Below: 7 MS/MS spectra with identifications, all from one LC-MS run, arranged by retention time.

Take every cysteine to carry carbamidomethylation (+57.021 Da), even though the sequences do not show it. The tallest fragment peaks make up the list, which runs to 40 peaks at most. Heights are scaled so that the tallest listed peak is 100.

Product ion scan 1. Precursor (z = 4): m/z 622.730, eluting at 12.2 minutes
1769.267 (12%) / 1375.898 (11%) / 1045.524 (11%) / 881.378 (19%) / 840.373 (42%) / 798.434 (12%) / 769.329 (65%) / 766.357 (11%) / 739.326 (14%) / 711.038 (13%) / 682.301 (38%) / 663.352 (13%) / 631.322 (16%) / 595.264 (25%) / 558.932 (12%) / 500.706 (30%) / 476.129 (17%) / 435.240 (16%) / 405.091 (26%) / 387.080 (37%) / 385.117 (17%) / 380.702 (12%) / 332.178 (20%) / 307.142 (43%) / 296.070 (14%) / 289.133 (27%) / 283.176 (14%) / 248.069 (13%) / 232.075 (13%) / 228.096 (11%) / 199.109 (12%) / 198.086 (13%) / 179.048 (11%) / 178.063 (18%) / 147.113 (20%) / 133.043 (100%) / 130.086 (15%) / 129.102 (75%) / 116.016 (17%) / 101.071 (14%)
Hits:
1) MDLSCSCATGGSCTCASSCKCK (high, 90%)
Molecular formula: C90H154N30O38S7 | Backbone bonds with an ion: 8 of 21
Ions assigned:
147.113: y1
307.142: y2
435.240: y3
595.264: y4
682.301: y5
769.329: y6
840.373: y7
500.706: y8^2
129.102: y1-18
130.086: y1-17
289.133: y2-18
133.043: imm(C(cam))

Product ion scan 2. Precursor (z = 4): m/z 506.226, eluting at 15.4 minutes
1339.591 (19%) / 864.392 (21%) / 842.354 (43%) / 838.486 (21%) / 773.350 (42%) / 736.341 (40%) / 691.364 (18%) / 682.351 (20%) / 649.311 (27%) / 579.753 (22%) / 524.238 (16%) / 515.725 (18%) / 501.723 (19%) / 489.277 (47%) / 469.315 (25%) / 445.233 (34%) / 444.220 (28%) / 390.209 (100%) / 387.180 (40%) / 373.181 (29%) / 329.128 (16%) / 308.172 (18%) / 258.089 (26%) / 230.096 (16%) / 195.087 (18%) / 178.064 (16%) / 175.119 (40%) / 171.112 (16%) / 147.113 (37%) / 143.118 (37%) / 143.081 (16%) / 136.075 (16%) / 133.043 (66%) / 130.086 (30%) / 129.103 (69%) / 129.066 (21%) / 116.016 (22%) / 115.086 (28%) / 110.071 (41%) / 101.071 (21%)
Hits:
1) GHIHPACPCQQSCVGASR (very high, 99%)
Molecular formula: C80H128N30O26S3 | Backbone bonds with an ion: 11 of 17
Ions assigned:
175.119: y1
390.209: y4
489.277: y5
649.311: y6
736.341: y7
864.392: y8
195.087: b2
308.172: b3
445.233: b4
773.350: b7
387.180: b7^2
515.725: b9^2
579.753: b10^2
373.181: y4-17
501.723: prec-18^4
129.066: int GA
230.096: int CP-28
258.089: int CP
329.128: int PAC
101.071: imm(Q)
110.071: imm(H)
133.043: imm(C(cam))

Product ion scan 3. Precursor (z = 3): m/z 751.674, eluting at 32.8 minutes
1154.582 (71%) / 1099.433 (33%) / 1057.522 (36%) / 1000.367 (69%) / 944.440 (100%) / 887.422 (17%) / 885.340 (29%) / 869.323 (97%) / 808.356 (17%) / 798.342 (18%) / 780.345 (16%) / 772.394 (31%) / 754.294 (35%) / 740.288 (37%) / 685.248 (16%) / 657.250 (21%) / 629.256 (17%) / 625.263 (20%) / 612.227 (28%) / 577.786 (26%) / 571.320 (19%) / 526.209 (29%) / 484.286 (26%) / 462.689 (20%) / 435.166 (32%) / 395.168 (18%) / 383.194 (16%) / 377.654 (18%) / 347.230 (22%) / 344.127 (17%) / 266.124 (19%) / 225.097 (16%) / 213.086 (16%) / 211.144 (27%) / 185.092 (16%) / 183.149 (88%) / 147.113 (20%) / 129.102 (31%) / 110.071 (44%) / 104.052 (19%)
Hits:
1) DPMMHQEMVPLGDSNSHSLK (very high, 99%)
Molecular formula: C93H149N27O32S3 | Backbone bonds with an ion: 15 of 19
Ions assigned:
147.113: y1
347.230: y3
484.286: y4
571.320: y5
772.394: y7
887.422: y8
944.440: y9
1057.522: y10
1154.582: y11
577.786: y11^2
213.086: b2
344.127: b3
612.227: b5
740.288: b6
869.323: b7
435.166: b7^2
1000.367: b8
1099.433: b9
129.102: y1-18
185.092: a2
183.149: int PL-28
211.144: int PL
225.097: int SH
266.124: int HQ
383.194: int PLGD
395.168: int HQE
526.209: int MHQE
104.052: imm(M)
110.071: imm(H)

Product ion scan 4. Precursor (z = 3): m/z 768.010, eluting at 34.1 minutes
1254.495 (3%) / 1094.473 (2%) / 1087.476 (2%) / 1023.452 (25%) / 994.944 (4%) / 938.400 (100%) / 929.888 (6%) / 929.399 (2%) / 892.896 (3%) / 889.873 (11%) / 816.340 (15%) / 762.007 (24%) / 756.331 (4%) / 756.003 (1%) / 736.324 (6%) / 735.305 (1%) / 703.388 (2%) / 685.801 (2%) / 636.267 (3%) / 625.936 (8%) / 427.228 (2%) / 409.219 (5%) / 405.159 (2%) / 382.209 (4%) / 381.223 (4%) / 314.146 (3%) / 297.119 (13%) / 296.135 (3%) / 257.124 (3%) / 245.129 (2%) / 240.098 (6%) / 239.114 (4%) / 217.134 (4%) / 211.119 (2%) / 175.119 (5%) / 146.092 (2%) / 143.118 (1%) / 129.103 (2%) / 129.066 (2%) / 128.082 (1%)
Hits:
1) QQGLPFCTVCGYRCSSPER (very high, 99%)
Molecular formula: C95H148N30O31S3 | Backbone bonds with an ion: 11 of 18
Ions assigned:
175.119: y1
735.305: y6
636.267: y10^2
685.801: y11^2
736.324: y12^2
816.340: y13^2
889.873: y14^2
938.400: y15^2
994.944: y16^2
1023.452: y17^2
1087.476: y18^2
257.124: b2
314.146: b3
427.228: b4
1094.473: y9-17
1254.495: y10-17
929.399: y15-18^2
929.888: y15-17^2
239.114: b2-18
240.098: b2-17
296.135: b3-18
297.119: b3-17
409.219: b4-18
762.007: prec-18^3
217.134: int PF-28
245.129: int PF
405.159: int PFC

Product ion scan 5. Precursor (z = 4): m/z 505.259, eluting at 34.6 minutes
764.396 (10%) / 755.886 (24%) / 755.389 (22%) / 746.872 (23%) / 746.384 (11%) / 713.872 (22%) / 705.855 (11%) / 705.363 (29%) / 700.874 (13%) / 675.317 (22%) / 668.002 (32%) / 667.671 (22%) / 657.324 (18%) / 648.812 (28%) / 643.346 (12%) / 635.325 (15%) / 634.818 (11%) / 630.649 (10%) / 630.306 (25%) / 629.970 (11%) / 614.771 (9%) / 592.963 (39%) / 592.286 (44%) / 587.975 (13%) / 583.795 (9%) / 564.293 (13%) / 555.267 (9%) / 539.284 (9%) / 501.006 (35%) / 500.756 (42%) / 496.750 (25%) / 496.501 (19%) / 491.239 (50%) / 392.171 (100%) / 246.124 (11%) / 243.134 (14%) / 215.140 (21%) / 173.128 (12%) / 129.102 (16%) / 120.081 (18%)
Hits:
1) QGKIELSSEHGFLTVGCR (high, 90%)
Molecular formula: C86H140N26O28S | Backbone bonds with an ion: 7 of 17
Ions assigned:
392.171: y3
491.239: y4
246.124: y4^2
592.286: y5
705.363: y6
675.317: y12^2
630.649: y17^3
583.795: b11^2
657.324: b12^2
713.872: b13^2
764.396: b14^2
539.284: b5-17
648.812: b12-17^2
755.389: b14-18^2
755.886: b14-17^2
500.756: prec-18^4
501.006: prec-17^4
215.140: int LT
243.134: int IE
120.081: imm(F)

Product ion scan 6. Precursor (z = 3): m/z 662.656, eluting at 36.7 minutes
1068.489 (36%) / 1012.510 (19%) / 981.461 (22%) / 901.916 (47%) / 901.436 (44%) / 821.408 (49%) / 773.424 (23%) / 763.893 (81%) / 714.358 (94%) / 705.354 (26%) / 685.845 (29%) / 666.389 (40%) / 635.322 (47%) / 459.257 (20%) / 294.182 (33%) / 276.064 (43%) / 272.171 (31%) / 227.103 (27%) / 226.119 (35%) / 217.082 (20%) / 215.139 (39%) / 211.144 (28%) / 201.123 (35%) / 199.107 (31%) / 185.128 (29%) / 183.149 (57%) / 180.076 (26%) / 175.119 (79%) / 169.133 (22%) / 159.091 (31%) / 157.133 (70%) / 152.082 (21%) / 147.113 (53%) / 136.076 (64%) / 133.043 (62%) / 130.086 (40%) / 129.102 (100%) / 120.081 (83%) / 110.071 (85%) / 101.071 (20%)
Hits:
1) ALCDVGTAISCSRVFSSR (high, 90%)
Molecular formula: C81H136N26O28S2 | Backbone bonds with an ion: 8 of 17
Ions assigned:
175.119: y1
635.322: y11^2
685.845: y12^2
714.358: y13^2
763.893: y14^2
821.408: y15^2
185.128: b2
901.436: b9
981.461: y8-17
1068.489: y9-17
705.354: y13-18^2
157.133: a2
120.081: imm(F)
133.043: imm(C(cam))

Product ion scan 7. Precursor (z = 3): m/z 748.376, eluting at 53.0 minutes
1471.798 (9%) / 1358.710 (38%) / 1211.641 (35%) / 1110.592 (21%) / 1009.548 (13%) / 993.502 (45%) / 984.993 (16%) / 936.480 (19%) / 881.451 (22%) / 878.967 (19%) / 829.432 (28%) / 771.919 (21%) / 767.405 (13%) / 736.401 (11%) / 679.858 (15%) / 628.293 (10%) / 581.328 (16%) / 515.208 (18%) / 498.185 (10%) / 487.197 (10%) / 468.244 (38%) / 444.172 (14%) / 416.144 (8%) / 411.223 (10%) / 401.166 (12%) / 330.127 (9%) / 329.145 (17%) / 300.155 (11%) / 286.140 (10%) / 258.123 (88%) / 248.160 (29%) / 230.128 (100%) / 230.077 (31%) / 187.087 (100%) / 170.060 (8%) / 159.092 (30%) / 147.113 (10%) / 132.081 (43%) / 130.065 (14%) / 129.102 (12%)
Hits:
1) AWNDVDALFTTKNWLGYTK (very high, 99%)
Molecular formula: C105H151N25O30 | Backbone bonds with an ion: 17 of 18
Ions assigned:
147.113: y1
248.160: y2
411.223: y3
468.244: y4
581.328: y5
767.405: y6
881.451: y7
1009.548: y8
1110.592: y9
1211.641: y10
1358.710: y11
679.858: y11^2
1471.798: y12
736.401: y12^2
771.919: y13^2
829.432: y14^2
878.967: y15^2
936.480: y16^2
993.502: y17^2
258.123: b2
487.197: b4
129.102: y1-18
984.993: y17-17^2
230.128: a2
230.077: int ND
286.140: int VDA
300.155: int DAL
329.145: int NDV
330.127: int DVD
401.166: int DVDA
444.172: int NDVD
159.092: imm(W)

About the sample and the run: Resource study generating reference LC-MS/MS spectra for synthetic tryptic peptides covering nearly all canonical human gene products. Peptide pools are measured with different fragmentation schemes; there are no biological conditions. Sample conditions: run type: standard. Fragmentation = HCD. These are synthetic peptides, not a digest.